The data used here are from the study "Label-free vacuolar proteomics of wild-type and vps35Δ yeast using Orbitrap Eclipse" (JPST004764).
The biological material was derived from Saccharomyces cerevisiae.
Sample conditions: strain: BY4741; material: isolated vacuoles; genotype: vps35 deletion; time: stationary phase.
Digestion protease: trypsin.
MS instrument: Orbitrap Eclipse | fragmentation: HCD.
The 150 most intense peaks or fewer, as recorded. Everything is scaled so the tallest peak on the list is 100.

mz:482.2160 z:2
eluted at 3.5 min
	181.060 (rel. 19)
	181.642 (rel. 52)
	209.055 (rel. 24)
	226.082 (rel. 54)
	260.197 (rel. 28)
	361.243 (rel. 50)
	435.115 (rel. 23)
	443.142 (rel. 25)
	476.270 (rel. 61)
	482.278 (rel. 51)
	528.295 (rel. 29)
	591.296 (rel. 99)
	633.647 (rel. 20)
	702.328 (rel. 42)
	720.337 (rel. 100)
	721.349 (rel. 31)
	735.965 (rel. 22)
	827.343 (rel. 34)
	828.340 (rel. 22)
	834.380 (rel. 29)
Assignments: y2+ at 260.197 | y3+ at 361.243 | y4+ at 476.270 | y5+ at 591.296 | y6+ at 720.337 | y7+ at 834.380 | y6-H2O+ at 702.328 | b2-H2O+ at 226.082
Peptide: ENEDDTIK 0.99
Modifications: none
Matched intensity: 57%
Backbone bonds with an ion: 6 of 7
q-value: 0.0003
Protein match: DNA topoisomerase 1 (TOP1, P04786)
Position in protein: 137-144
Protein's organism: Saccharomyces cerevisiae
Residues whose order the peaks leave open: I7-K8